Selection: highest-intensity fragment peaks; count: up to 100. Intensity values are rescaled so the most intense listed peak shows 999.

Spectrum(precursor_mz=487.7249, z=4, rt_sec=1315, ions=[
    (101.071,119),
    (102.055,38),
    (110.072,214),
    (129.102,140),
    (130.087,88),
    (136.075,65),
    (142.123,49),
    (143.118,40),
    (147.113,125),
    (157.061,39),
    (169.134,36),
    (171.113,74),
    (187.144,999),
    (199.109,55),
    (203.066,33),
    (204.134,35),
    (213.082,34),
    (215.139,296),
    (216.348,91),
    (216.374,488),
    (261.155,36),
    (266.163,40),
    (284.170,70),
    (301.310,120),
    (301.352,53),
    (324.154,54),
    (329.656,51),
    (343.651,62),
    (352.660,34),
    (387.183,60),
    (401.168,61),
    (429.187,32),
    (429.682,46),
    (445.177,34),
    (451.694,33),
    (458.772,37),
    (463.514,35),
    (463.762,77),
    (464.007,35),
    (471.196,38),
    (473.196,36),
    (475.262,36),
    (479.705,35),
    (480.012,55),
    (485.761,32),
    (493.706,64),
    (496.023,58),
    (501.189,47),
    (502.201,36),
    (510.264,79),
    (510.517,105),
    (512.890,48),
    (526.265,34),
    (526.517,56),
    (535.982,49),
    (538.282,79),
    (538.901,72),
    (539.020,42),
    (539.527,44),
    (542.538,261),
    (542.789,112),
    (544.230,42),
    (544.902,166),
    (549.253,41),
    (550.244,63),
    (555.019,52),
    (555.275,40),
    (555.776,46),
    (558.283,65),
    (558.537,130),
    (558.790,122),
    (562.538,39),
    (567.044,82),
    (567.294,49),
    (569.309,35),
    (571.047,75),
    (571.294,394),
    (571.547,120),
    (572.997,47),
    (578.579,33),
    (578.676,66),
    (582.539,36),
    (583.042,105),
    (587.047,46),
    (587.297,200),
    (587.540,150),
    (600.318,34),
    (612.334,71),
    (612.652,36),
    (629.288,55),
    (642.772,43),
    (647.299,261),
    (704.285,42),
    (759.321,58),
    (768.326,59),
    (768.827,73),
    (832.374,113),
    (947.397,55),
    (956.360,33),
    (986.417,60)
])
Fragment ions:
- 147.113: y1 +K
- 284.170: y2 +H
- 387.183: y3 +C
- 550.244: y4 +Y
- 647.299: y5 +P
- 324.154: y5(2+)
- 832.374: y7 +GQ
- 947.397: y8 +D
- 642.772: y11(2+) +AEH
- 768.326: y14(2+) +GGH
- 544.902: y15(3+) +P
- 578.579: y16(3+) +T
- 215.139: b2 +TL
- 129.102: y1-H2O
- 130.087: y1-NH3
- 266.163: y2-H2O
- 759.321: y14-H2O(2+)
- 187.144: a2
- 501.189: internal PYCH
- 101.071: Imm-Q
- 102.055: Imm-E
- 110.072: Imm-H
- 136.075: Imm-Y
- 768.827: y14(2+) M+1
Rank 1: TLTPGGHAEHDGQPYCHK (prob. 0.99)
Monoisotopic mass: 1946.8693 Da | Precursor error: +0.6 ppm | Share of listed intensity explained: 38% | Bonds covered: 11 of 17 | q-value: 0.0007 | Source protein: Cysteine-rich protein 2 (Crip2, Q9DCT8) | Protein positions: 159-176 | Observed mass: 1946.870 Da | Order not fixed by the main ion series: T1-L2, G5-H7, A8-H10, G12-Q13

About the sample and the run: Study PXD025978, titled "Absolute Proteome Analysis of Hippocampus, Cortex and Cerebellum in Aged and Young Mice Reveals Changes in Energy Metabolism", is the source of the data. The sample was obtained from Mus musculus. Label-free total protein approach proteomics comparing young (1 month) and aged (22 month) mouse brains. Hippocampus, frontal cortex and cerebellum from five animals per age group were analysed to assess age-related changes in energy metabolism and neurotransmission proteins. Sample details: strain: C57BL/10J; extract: SDS lysate, MED FASP LysC and trypsin digest. Proteins were subjected to digestion with trypsin. How were the spectra acquired? On Q Exactive HF, using HCD.